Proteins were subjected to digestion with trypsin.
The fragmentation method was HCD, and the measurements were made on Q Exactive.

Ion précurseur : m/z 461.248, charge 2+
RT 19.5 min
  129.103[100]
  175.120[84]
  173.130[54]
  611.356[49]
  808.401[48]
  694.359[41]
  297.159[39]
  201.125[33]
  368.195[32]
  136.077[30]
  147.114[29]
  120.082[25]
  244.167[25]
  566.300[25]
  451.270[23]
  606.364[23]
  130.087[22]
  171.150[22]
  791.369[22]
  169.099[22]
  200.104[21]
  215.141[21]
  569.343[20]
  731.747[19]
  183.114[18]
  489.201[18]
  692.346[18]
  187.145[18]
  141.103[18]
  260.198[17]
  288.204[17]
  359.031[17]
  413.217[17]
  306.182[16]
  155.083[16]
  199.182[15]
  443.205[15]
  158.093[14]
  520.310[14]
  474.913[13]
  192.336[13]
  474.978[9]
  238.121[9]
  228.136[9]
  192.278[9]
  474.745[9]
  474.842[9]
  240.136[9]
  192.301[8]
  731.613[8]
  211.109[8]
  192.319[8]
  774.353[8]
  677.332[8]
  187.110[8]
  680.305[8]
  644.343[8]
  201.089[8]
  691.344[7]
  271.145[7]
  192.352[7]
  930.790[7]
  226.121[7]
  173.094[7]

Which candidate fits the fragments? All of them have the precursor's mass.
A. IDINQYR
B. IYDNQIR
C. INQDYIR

Answer: C

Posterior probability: 99%
Fragment assignments: immonium Y (136.077); y1-NH3 (158.093); y1 (175.120); b2-NH3 (211.109); b2 (228.136); y2 (288.204); y3 (451.270); y4 (566.300); y5-NH3 (677.332); y5 (694.359); y6-NH3 (791.369); y6 (808.401)